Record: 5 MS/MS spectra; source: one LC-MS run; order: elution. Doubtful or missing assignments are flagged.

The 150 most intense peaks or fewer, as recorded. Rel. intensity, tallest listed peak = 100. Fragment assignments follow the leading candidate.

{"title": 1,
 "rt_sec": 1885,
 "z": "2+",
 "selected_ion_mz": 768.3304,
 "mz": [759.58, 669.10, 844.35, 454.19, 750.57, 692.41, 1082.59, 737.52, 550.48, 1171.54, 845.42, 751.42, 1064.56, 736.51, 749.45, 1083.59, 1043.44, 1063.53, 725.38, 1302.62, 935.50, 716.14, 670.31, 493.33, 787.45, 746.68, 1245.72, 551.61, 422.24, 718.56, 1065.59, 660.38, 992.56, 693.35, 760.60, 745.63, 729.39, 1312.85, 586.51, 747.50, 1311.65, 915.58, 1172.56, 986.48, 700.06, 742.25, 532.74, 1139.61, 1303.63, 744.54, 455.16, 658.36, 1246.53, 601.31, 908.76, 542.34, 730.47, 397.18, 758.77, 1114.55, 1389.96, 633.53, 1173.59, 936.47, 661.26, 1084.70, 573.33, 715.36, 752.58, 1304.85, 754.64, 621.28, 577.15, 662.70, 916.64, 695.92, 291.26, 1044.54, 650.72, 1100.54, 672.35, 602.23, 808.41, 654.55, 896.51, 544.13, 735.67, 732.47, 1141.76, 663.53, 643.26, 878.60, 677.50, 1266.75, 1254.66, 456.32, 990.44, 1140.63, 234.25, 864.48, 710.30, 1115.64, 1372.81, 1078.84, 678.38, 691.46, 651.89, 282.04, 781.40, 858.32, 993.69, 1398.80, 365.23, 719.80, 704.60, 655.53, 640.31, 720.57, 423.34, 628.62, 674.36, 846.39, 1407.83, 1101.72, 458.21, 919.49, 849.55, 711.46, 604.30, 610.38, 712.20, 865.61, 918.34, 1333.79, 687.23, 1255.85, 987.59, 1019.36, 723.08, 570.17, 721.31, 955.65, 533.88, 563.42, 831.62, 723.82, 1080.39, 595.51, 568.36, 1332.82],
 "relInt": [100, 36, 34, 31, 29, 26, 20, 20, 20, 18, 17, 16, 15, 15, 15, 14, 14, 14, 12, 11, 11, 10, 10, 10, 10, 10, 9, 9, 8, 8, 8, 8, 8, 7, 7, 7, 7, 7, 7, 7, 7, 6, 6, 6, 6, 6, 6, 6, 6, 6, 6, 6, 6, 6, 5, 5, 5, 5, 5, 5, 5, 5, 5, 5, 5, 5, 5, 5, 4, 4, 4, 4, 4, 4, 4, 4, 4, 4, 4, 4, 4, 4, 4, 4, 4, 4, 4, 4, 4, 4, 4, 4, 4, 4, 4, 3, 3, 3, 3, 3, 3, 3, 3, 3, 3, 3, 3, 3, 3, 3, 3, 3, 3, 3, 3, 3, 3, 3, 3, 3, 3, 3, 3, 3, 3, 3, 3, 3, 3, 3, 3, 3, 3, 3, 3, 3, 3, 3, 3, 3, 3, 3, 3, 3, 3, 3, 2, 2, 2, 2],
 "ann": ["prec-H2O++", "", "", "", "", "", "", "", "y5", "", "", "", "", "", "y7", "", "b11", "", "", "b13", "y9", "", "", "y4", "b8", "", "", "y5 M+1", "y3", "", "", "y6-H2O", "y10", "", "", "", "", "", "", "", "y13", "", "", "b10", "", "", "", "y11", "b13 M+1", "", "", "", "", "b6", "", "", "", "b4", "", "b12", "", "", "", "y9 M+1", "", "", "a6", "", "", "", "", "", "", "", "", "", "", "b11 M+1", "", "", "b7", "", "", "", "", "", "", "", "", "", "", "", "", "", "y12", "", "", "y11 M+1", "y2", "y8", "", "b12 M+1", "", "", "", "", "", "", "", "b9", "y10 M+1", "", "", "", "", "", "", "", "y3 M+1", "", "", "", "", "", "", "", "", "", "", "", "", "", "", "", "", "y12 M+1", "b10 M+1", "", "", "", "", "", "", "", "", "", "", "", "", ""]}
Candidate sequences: {"HSGDFGADAQGAM[Carbamidomethyl]SK": "35%", "HSGDFGAD[Carbamidomethyl]AQGAMSK": "20%", "HSGDFGADAQGAMSK[Carbamidomethyl]": "5%", "HSGD[Carbamidomethyl]FGADAQGAMSK": "5%"}

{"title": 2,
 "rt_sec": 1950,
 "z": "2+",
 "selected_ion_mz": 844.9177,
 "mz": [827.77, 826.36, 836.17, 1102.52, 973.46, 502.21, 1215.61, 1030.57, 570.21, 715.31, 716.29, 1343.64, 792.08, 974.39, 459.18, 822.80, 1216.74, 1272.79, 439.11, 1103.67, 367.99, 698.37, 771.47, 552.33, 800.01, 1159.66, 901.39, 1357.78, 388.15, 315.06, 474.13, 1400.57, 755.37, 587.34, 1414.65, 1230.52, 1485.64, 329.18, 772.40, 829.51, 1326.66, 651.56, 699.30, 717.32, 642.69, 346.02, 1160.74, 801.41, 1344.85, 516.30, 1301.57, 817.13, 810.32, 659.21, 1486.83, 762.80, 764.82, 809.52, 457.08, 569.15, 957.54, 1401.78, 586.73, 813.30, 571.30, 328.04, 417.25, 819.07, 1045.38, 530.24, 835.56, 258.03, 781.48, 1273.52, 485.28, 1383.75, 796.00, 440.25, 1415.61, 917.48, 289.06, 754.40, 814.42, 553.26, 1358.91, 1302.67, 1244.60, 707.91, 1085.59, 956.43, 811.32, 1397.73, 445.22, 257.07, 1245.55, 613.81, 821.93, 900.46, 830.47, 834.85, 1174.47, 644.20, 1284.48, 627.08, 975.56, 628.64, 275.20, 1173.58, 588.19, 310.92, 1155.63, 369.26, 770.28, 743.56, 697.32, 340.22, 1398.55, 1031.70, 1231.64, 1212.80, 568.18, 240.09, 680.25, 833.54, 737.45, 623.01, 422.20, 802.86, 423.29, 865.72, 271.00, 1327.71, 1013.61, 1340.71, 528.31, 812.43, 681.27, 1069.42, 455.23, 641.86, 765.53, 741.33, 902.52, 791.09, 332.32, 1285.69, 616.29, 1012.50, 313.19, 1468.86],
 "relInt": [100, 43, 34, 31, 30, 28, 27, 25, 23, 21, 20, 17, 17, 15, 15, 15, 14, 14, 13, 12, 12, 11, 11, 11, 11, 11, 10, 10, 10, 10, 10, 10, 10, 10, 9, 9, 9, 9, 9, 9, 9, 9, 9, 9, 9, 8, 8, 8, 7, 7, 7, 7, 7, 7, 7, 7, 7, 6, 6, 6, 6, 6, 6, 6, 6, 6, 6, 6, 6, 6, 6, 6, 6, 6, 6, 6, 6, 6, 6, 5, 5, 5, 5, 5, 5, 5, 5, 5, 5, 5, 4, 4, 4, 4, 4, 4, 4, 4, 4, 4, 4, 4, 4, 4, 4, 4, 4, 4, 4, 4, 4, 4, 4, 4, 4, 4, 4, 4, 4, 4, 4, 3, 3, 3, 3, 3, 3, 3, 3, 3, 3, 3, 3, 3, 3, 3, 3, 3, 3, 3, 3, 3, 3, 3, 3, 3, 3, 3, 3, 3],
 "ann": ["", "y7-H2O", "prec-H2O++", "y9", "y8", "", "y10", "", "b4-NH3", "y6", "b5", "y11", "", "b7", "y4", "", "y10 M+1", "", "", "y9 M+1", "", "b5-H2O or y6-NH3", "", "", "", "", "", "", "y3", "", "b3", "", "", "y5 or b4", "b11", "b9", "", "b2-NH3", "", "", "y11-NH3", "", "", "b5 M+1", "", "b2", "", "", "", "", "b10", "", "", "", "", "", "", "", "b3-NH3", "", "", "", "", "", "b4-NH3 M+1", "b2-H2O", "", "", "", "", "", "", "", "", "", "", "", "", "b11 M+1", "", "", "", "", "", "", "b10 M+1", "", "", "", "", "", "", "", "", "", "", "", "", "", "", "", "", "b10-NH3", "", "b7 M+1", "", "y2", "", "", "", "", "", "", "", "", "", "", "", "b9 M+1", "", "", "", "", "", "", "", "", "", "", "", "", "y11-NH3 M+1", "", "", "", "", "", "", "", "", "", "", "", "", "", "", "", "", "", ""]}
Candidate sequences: {"[Carbamidomethyl]-C[Carbamidomethyl]KQLEEEQQALQK": "45%", "C[Carbamidomethyl]K[Carbamidomethyl]QLEEEQQALQK": "30%"}

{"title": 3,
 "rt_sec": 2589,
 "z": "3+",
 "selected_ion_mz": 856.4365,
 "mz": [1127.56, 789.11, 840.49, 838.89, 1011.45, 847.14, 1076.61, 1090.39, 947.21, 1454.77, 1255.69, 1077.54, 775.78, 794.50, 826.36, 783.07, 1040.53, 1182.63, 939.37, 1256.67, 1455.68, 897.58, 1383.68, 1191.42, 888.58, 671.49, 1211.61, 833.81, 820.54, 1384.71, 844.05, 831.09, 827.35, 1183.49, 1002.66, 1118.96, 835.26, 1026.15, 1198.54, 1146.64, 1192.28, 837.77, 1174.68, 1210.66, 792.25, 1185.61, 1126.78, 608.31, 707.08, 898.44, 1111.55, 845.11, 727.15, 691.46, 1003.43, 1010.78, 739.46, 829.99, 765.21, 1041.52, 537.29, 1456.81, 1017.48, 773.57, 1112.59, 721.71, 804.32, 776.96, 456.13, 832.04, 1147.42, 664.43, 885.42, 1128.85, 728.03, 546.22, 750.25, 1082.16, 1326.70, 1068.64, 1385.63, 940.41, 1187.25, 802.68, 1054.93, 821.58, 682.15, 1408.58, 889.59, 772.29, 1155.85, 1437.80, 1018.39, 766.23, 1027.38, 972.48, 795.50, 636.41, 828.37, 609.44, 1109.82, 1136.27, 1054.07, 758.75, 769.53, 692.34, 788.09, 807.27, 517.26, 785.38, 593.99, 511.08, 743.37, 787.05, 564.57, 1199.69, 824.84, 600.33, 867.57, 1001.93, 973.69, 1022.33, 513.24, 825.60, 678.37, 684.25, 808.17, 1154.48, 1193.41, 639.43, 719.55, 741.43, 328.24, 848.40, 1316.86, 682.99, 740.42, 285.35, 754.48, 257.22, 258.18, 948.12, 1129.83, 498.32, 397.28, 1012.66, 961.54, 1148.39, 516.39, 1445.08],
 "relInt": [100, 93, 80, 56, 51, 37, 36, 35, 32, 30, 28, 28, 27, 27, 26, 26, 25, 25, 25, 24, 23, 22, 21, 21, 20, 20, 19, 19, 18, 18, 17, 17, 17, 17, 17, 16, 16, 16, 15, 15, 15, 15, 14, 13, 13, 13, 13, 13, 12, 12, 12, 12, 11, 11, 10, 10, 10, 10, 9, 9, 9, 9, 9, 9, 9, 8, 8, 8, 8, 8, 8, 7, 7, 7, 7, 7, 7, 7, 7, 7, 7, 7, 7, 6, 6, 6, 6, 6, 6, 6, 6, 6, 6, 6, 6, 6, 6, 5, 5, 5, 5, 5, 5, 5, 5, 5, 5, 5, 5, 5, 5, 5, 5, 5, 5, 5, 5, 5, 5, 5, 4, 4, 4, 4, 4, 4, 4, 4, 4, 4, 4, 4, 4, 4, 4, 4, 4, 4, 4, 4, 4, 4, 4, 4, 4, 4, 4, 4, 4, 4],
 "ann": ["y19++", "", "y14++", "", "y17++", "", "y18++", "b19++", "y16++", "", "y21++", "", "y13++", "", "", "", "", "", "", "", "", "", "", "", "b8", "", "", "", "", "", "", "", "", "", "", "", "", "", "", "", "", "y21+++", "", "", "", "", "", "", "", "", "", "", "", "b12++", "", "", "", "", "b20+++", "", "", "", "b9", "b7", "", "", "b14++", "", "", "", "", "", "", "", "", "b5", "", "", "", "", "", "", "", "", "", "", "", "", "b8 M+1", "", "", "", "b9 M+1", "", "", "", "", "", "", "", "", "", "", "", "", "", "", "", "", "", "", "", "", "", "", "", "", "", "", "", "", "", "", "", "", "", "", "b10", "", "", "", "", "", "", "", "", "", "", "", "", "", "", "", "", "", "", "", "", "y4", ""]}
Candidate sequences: {"GKQTMQVDEHARPQ[Deamidated]TTLEQLQK": "15%", "GKQTMQVDEHARPQTTLEQLQ[Deamidated]K": "15%", "GKQTMQVDEHARPQTTLEQ[Deamidated]LQK": "10%"}

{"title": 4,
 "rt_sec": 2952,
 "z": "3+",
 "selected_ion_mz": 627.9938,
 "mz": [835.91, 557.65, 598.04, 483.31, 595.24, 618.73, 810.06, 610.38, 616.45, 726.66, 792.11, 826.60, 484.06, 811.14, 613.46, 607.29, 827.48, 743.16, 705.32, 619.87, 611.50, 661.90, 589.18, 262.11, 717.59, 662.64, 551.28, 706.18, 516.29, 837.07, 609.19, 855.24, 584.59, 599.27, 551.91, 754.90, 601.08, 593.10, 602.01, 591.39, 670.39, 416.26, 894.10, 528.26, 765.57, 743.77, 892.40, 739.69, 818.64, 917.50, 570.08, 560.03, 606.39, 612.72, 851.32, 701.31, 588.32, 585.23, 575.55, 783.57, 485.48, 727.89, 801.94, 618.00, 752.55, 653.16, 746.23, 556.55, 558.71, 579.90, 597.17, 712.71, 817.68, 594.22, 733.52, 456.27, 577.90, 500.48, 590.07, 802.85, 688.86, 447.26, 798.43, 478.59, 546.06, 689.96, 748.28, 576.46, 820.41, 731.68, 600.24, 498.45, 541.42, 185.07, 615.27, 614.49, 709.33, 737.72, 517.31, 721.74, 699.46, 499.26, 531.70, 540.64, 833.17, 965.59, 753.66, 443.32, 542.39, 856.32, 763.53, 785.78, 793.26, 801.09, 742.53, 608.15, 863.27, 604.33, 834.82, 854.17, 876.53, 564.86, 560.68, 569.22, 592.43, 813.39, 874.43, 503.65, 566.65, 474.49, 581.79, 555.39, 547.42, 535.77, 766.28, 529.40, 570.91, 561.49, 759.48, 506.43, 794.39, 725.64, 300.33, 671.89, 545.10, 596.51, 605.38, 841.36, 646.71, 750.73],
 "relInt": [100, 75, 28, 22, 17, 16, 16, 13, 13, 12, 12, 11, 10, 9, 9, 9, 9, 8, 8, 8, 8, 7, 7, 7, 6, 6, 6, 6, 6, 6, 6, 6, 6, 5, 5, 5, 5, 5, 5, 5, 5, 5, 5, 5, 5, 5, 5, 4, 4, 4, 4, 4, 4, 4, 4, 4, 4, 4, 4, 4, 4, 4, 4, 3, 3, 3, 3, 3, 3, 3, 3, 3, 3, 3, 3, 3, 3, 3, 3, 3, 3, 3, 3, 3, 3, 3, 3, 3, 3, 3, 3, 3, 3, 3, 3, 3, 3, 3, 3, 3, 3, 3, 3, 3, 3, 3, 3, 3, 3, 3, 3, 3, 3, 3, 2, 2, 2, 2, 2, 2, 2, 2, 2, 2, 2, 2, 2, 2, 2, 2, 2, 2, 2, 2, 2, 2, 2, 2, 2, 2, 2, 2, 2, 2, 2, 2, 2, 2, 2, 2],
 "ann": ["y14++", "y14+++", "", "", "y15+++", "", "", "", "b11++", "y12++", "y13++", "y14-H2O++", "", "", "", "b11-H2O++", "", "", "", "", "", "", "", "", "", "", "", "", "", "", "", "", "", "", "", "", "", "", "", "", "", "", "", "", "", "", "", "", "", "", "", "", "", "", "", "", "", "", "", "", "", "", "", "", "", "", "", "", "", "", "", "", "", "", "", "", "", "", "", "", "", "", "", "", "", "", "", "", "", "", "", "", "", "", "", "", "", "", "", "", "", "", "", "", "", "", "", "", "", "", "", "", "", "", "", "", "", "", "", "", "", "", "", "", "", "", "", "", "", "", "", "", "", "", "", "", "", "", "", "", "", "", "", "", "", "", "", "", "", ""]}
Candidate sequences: {"VISMQKGGNMK[Carbamidomethyl]EVFTR": "35%", "VISMQKGGNM[Carbamidomethyl]KEVFTR": "30%", "VISMQK[Carbamidomethyl]GGNMKEVFTR": "5%"}

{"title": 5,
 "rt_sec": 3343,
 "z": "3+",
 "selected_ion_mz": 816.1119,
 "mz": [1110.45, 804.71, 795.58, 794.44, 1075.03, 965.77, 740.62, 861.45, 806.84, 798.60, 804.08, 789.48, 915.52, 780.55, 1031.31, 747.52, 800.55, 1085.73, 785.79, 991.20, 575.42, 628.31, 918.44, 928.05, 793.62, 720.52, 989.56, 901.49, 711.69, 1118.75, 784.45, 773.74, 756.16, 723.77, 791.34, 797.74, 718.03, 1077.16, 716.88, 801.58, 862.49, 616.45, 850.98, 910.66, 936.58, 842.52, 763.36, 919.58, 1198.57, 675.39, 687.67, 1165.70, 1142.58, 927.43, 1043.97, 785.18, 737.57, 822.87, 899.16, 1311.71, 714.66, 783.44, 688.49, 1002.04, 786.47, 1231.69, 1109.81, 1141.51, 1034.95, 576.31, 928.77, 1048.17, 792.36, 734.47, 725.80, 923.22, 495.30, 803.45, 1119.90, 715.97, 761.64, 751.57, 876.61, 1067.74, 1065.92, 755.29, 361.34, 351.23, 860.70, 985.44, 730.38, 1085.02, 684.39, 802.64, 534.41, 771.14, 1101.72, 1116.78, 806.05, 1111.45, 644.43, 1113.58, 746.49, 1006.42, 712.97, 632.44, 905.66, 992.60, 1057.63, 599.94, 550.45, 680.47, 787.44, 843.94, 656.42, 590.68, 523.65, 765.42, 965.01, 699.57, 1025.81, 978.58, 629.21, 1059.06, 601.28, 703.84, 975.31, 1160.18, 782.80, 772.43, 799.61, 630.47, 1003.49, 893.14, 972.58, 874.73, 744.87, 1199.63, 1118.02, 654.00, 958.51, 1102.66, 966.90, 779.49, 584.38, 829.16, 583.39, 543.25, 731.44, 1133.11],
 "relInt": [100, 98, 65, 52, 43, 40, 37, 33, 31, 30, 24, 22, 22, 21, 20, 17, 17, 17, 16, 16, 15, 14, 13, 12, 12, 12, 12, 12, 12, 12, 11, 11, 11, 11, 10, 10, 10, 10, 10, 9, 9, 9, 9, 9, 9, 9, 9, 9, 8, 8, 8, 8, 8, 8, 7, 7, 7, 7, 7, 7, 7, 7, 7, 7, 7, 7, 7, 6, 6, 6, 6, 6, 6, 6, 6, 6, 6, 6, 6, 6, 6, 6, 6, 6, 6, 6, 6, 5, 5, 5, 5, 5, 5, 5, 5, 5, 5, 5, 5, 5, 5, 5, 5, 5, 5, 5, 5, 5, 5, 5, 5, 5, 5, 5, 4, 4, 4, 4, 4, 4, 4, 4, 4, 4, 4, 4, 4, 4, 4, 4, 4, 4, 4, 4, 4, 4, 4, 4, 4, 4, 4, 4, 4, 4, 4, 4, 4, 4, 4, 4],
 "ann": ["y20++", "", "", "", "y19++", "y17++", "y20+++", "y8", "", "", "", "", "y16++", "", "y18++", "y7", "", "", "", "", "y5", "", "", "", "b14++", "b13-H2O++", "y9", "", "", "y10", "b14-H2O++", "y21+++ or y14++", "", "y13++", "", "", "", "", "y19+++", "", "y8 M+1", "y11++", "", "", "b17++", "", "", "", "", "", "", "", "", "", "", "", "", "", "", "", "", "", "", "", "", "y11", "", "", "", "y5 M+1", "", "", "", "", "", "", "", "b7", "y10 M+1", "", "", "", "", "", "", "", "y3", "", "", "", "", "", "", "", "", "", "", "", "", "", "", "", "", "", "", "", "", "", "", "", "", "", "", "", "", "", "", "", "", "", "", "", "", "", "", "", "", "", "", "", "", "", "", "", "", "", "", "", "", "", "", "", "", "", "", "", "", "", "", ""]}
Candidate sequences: {"QVASMTK[Carbamidomethyl]PTTIIEKNGDTITIK": "70%"}

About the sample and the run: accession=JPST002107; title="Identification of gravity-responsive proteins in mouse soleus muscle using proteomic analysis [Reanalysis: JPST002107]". This one is from Mus musculus. For digestion, trypsin was used. The instrument in this experiment was LTQ Orbitrap Elite; ions were fragmented by CID. Fragment masses are of low resolution, good to about 0.5 m/z.